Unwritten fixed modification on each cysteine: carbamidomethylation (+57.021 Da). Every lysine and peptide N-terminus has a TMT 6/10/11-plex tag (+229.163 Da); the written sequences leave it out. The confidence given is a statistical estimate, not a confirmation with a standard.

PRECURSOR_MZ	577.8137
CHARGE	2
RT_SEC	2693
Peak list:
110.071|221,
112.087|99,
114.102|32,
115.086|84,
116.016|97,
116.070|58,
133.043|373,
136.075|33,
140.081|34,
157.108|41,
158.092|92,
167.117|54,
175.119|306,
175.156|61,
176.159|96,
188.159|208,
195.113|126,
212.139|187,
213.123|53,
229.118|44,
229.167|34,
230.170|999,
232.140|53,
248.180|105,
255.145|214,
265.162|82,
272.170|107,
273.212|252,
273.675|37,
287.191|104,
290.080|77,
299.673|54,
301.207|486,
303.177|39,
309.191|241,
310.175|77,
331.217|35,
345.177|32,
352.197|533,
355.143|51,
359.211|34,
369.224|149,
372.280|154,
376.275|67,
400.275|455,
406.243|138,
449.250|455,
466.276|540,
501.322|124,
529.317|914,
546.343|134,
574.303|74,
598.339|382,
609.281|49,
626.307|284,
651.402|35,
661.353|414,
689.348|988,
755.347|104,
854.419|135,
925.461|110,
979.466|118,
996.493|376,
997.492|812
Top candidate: AVECPPPR, probability 99%
Formula: C47[13C]4H84N13[15N]O14S | Mass error: +1.0 ppm | Cleavages seen: 7 of 7 | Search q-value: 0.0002 | From protein: Lysine--tRNA ligase (KARS1, Q15046) | Protein's organism: Homo sapiens | Observed mass: 1153.613 Da | Order not shown by the fragments: none
Peak annotations: 175.119 [y1]; 272.170 [y2]; 369.224 [y3]; 466.276 [y4]; 626.307 [y5]; 755.347 [y6]; 854.419 [y7]; 301.207 [b1]; 400.275 [b2]; 529.317 [b3]; 689.348 [b4]; 157.108 [y1-H2O]; 158.092 [y1-NH3]; 255.145 [y2-NH3]; 352.197 [y3-NH3]; 449.250 [y4-NH3]; 609.281 [y5-NH3]; 273.212 [a1]; 372.280 [a2]; 501.322 [a3]; 661.353 [a4]; 167.117 [internal PP-CO]; 195.113 [internal PP]; 229.118 [internal VE]; 290.080 [internal EC]; 355.143 [internal CPP]; 112.087 [Imm-R-NH3]; 133.043 [Imm-C(cam)]; 230.170 [tag ion]

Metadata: The sample was obtained from Homo sapiens. Experimental condition: strain: KKU-213; material: biliary tract cancer cells; extract: whole proteome. Enzyme used for proteolysis: trypsin. Spectra were acquired on Q Exactive.